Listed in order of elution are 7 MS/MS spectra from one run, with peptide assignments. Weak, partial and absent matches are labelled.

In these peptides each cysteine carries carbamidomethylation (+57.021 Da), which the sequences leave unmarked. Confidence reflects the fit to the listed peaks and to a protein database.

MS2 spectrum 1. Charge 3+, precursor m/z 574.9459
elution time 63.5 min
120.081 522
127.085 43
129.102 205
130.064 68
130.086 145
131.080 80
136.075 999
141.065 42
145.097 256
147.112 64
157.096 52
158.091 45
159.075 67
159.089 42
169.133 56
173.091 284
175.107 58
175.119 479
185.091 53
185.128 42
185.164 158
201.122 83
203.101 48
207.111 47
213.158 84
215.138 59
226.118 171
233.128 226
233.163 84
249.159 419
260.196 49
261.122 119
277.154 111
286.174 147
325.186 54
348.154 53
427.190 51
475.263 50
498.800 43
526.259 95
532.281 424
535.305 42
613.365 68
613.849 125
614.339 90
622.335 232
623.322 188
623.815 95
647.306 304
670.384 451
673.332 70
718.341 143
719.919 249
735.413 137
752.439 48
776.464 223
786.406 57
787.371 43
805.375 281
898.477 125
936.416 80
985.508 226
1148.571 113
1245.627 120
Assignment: SGGPQVFLMSADGSNVR at M+1
Certainty: firm
Mods: none
Matched intensity: 28%
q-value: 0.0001
Order taken from the database: S1-Q5, S14-V16
Ions assigned:
120.081 → imm F
158.091 → y1-NH3
175.119 → y1
325.186 → int. PQV
427.190 → b5
475.263 → y4
526.259 → b6
532.281 → y5
647.306 → y6
673.332 → b7
718.341 → y7
786.406 → b8
787.371 → y8-H2O
805.375 → y8
936.416 → y9

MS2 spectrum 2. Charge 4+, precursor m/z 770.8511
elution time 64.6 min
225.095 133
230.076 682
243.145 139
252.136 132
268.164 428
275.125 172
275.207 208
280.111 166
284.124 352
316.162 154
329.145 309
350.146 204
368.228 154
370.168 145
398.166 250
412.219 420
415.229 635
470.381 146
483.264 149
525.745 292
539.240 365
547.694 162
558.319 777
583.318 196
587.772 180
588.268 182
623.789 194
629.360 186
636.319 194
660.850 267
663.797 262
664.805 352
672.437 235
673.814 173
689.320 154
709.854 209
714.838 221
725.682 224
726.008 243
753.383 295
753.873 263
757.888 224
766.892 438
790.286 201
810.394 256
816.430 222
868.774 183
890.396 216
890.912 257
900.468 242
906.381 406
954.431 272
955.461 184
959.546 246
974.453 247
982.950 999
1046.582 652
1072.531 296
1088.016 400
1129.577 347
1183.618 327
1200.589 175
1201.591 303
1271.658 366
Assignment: NN(deam)VCFGGGVPIGGACNSFAAGTATNRNPGNK
Certainty: fair
Close rivals: N(deam)NVCFGGGVPIGGACNSFAAGTATNRNPGNK (speculative)
Ions assigned (first sequence):
230.076 → b2
243.145 → y2-H2O
268.164 → int. PIG
329.145 → b3
415.229 → y4
636.319 → y13^2
709.854 → y14^2
725.682 → y22^3
753.383 → y15^2
790.286 → b8-NH3
810.394 → y16^2
890.396 → y17^2
900.468 → y8
906.381 → b9
954.431 → y19^2
974.453 → y20-NH3^2
982.950 → y20^2
1072.531 → y10
1088.016 → y22^2
1129.577 → y11
1200.589 → y12
1271.658 → y13

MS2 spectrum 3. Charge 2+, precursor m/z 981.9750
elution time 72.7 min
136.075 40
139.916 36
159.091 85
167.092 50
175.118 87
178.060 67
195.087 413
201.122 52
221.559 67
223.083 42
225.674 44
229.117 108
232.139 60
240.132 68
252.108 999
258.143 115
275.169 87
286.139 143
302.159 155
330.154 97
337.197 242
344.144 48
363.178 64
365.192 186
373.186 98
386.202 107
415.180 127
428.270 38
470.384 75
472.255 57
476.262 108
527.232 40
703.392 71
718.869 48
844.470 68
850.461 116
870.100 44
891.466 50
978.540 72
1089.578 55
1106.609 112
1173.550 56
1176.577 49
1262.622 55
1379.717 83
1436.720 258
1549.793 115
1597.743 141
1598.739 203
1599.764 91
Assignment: GHGIPFQGNYTSWLEQK at M+1
Certainty: good
Mods: none
Matched intensity: 50%
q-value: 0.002
Order taken from the database: G1-H2, P5-Y10, T11-E15, Q16-K17
Ions assigned:
136.075 → imm Y
159.091 → imm W
167.092 → a2
195.087 → b2
252.108 → b3
258.143 → y2-NH3
275.169 → y2
337.197 → a4
365.192 → b4
373.186 → int. PFQ
386.202 → y3-H2O
891.466 → y7
1597.743 → y13
1598.739 → y13 M+1

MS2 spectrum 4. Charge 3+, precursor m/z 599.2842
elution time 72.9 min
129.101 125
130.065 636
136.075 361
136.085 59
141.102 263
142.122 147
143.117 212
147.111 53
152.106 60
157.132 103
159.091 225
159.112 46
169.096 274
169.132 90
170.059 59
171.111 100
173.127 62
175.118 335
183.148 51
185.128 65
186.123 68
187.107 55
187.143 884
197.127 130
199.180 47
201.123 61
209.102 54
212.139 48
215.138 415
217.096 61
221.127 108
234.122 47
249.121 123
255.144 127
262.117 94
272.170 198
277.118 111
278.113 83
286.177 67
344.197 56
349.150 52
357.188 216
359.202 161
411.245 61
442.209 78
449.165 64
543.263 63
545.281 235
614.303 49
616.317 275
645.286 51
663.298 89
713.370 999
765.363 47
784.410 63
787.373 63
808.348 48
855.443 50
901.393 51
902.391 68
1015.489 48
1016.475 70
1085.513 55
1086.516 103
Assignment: LTFEGDYNAAPAWSPR at M+1
Certainty: firm
Mods: none
Matched intensity: 66%
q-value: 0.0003
Order taken from the database: L1-T2, F3-D6, Y7-N8
Ions assigned:
136.075 → imm Y
141.102 → int. AP-CO
159.091 → imm W
169.096 → int. AP
175.118 → y1
187.143 → a2
197.127 → b2-H2O
215.138 → b2
221.127 → int. TF-CO
249.121 → int. TF
255.144 → y2-NH3
272.170 → y2
277.118 → int. FE
278.113 → int. YN
344.197 → b3-H2O
349.150 → int. YNA
357.188 → y6^2
359.202 → y3
442.209 → int. PAWS
449.165 → int. FEGD
545.281 → y4
616.317 → y5
645.286 → b6-H2O
663.298 → b6
713.370 → y6
784.410 → y7
808.348 → b7-H2O
855.443 → y8

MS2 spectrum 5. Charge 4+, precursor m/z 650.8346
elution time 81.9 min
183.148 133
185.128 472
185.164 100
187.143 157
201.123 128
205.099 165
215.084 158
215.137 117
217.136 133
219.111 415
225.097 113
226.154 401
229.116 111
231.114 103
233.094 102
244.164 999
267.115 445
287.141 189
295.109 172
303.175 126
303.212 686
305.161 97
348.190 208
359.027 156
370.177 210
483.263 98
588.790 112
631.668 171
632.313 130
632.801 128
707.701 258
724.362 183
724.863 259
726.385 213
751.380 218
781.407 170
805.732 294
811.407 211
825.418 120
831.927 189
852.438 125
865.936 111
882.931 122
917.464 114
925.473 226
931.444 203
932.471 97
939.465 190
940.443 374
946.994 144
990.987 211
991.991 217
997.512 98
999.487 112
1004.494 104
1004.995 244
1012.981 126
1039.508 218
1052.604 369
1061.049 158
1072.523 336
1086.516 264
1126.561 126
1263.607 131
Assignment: ALYMLDLAIEREPTRGESYFPK at M+1
Certainty: fair
Ions assigned:
185.128 → b2
226.154 → y2-H2O
244.164 → y2
348.190 → b3
631.668 → y16^3
707.701 → y18^3
724.863 → y12-H2O^2
751.380 → y19^3
805.732 → y20^3
946.994 → y16^2
1061.049 → y18^2
1126.561 → y19^2

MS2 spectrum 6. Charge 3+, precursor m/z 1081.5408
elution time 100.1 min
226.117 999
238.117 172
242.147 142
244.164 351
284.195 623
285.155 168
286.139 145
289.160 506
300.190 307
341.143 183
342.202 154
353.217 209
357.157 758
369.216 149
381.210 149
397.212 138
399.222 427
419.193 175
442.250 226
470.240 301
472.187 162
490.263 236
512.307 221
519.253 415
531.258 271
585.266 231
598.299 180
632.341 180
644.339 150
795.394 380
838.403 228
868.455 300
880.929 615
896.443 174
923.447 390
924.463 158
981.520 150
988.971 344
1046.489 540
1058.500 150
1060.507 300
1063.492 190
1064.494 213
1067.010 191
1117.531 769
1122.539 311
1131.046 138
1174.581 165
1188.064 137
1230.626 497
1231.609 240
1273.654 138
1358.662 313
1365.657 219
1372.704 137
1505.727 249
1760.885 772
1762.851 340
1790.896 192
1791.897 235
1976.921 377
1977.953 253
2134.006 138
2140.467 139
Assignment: LGLLDPQMIQGVSEPSAFQIGHQYLTENR at M+1
Certainty: good
Mods: none
Matched intensity: 64%
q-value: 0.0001
Order taken from the database: L1-L3, L4-D5, P6-M8, G11-V12, S13-E14, P15-A17, T26-E27, N28-R29
Ions assigned:
226.117 → int. PQ
242.147 → int. IQ
284.195 → b3
285.155 → int. QGV
289.160 → y2
341.143 → int. DPQ
342.202 → int. LLD
357.157 → int. PQM
399.222 → int. GLLD
470.240 → int. PQMI
512.307 → b5
519.253 → y4
598.299 → int. PQMIQ
632.341 → y5
644.339 → int. PSAFQI
795.394 → y6
868.455 → b8
880.929 → y15^2
923.447 → y7
981.520 → b9
988.971 → y17^2
1058.500 → y19-NH3^2
1060.507 → y8
1067.010 → y19^2
1117.531 → y9
1122.539 → y20-NH3^2
1131.046 → y20^2
1230.626 → y10
1358.662 → y11
1365.657 → y24^2
1505.727 → y12
1760.885 → y15
1976.921 → y17

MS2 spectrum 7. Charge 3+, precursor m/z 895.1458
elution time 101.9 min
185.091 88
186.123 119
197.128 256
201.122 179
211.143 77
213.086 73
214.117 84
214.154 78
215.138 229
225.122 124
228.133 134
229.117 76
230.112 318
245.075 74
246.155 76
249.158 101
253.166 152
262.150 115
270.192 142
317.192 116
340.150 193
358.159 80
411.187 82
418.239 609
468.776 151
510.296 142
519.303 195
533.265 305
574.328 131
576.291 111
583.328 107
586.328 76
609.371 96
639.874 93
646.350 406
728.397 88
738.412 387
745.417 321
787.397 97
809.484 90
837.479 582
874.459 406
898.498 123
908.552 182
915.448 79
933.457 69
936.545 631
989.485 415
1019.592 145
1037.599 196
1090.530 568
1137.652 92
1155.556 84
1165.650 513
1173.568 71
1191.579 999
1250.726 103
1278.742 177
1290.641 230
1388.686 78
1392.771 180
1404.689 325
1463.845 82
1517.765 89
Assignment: LRPIEEVVTQLNVTTDEVLDTAAR at M+1
Certainty: firm
Mods: none
Matched intensity: 84%
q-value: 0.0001
Order taken from the database: L1-R2, P3-E5, A23-R24
Ions assigned:
186.123 → int. NV-CO
201.122 → int. VT
211.143 → int. PI
214.117 → int. NV
228.133 → int. LN
229.117 → int. EV
230.112 → int. TQ
245.075 → int. DE
246.155 → y2
253.166 → b2-NH3
270.192 → b2
317.192 → y3
340.150 → int. EEV-H2O
358.159 → int. EEV
418.239 → y4
468.776 → b8^2
510.296 → b9-H2O^2
519.303 → b9^2
533.265 → y5
574.328 → b10-H2O^2
583.328 → b10^2
609.371 → b5
639.874 → b11^2
646.350 → y6
728.397 → y7-NH3
738.412 → b6
745.417 → y7
809.484 → a7
837.479 → b7
874.459 → y8
908.552 → a8
936.545 → b8
989.485 → y9
1019.592 → b9-H2O
1037.599 → b9
1090.530 → y10
1137.652 → a10
1165.650 → b10
1173.568 → y11-H2O
1191.579 → y11
1278.742 → b11
1290.641 → y12
1392.771 → b12
1404.689 → y13
1517.765 → y14

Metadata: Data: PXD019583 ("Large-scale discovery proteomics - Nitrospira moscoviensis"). The sample analysed here came from Nitrospira moscoviensis. Protease for the digest: trypsin. Spectrometer: Q Exactive.